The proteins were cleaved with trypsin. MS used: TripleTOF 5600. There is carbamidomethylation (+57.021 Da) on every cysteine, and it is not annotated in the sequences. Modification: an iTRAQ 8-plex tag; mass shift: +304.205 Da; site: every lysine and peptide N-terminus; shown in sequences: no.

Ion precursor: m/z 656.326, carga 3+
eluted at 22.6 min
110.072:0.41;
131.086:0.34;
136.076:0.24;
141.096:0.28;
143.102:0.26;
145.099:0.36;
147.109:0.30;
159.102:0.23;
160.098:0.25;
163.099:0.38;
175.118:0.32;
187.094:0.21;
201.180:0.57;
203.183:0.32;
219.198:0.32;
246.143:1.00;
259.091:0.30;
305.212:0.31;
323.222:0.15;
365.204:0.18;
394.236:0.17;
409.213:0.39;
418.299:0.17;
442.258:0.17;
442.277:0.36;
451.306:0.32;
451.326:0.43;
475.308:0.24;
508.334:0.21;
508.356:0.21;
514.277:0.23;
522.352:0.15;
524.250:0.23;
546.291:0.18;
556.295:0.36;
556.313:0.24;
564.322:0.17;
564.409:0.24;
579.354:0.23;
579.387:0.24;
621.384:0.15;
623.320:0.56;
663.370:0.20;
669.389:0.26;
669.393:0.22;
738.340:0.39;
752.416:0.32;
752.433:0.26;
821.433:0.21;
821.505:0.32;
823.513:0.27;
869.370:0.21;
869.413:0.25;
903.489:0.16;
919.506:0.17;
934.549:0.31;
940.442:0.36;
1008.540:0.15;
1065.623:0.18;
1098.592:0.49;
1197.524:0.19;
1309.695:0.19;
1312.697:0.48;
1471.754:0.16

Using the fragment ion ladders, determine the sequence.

For precursor m/z 656.326 and charge 3+: neutral mass 1965.956 Da.

y series, read from the C-terminus, beginning at water plus a proton (19.018):
y1 175.118: +156.100 = R
y3 409.213: +234.095 = possibly A + Y, or F + S, or H + P (order not shown)
y4 524.250: +115.037 = D
y5 623.320: +99.070 = V
y6 738.340: +115.020 = D
y7 869.370: +131.030 = M
y ion 1197.524: +328.154 = a stretch of undetermined residues
Last y ion to whole peptide (MH+): 769.44 = a stretch of undetermined residues

For the b series, read from the N-terminus and start from a proton (1.007):
b1 442.277: +441.270 = H with the terminal +304.21
b2 556.313: +114.036 = N
b3 669.393: +113.080 = L/I
b ion 1098.592: +429.199 = a stretch of undetermined residues

The complement of y 1197.524 lies 101.05 from b 669.393: T

These steps get as far as HNLT{328.154}MDVD{234.095}R, leaving the gaps open. Mass does not tell L from I, so L stands for either.

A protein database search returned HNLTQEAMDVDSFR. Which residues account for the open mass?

- QEA: calculated 328.138, observed 328.154
- SF: calculated 234.100, observed 234.095
Calculated mass 1965.952 Da; observed 1965.956 Da.

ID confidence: very high, 99%
Identified fragments:
ion	m/z
imm. H	110.072
y1	175.118
tag ion	305.212
y3	409.213
b1	442.277
b6(2+)	514.277
y4	524.250
b2	556.313
y5	623.320
b3	669.393
y6	738.340
b4-18	752.433
y7	869.370
b7	1098.592
y10	1197.524